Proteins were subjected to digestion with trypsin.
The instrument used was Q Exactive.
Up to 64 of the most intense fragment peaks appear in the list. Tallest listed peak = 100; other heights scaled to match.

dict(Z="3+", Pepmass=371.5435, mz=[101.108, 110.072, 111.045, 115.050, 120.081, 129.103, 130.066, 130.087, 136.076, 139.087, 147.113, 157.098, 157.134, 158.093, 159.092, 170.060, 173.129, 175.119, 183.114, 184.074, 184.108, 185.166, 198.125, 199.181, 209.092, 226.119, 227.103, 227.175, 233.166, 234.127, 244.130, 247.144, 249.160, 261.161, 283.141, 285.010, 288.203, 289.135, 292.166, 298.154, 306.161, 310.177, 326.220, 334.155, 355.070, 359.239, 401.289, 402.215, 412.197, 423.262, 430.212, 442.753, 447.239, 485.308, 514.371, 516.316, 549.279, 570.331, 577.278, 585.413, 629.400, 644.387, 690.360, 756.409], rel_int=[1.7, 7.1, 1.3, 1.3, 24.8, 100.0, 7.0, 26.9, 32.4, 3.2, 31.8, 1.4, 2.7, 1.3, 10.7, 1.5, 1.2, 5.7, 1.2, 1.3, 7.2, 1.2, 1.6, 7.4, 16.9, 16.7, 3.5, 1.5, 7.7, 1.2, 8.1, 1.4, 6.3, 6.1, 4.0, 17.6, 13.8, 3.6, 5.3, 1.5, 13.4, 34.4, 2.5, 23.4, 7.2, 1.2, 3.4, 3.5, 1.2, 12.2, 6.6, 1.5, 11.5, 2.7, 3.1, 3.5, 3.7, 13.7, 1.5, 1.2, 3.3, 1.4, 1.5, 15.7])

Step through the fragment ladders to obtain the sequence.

For the precursor at m/z 371.5435 in charge state 3+, the neutral mass is 1111.609 Da.

y series (read from the C-terminus; start 19.018, water plus a proton):
y1 147.113: +128.095 = K
y2 310.177: +163.064 = Y
y3 423.262: +113.085 = L/I
y4 570.331: +147.069 = F
y5 756.409: +186.078 = W
What is left from the last y ion to MH+: 356.21 = an unread stretch

Sequence with mass gaps: (356.21 Da)WFLYK. Each L may be isoleucine.

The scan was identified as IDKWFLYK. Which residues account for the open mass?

IDK accounts for the 356.21 gap (calc. 356.206).
The whole peptide comes to 1111.607 Da, against 1111.609 measured.

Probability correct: 99%
Assigned peaks:
101.108	imm K
120.081	imm F
129.103	y(1)-H2O
130.087	y(1)-NH3
136.076	imm Y
147.113	y(1)
159.092	imm W
292.166	y(2)-H2O
310.177	y(2)
423.262	y(3)
430.212	internal DKW
442.753	y(6)^2
447.239	internal WFL
570.331	y(4)
577.278	internal DKWF
690.360	b(5)
756.409	y(5)